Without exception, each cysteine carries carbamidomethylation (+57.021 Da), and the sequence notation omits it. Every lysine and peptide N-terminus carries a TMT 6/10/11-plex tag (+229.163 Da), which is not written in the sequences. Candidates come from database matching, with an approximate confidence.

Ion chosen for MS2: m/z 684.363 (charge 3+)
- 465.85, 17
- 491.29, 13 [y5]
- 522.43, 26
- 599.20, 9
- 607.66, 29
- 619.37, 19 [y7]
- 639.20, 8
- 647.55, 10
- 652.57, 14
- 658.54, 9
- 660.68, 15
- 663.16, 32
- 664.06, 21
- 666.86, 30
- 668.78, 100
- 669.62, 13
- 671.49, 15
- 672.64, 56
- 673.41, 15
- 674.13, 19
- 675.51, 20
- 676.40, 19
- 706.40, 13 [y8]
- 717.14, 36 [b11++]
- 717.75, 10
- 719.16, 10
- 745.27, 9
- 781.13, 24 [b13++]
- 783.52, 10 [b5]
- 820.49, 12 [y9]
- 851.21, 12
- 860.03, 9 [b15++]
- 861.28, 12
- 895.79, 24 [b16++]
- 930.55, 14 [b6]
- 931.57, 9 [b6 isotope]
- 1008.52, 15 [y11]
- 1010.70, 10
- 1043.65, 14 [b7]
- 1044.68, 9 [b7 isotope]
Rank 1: NQPTLFISTNSGASAASR (prob. 0.90)
PTMs: only the fixed ones; Molecular formula: C84[13C]4H144N25[15N]O30; Calculated monoisotopic mass: 2050.0646 Da; Share of listed intensity explained: 29%; Backbone bonds with an ion: 9 of 17; Neutral mass: 2050.067 Da; Residues whose order the peaks leave open: N1-L5, S8-T9, G12-A13, S14-A15, S17-R18

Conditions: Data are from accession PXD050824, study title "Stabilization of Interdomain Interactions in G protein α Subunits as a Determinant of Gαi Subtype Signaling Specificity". Organism: Homo sapiens. Protease for the digest: trypsin. Data were collected with CID fragmentation on Orbitrap Fusion. Fragment masses are of low resolution, good to about 0.5 m/z.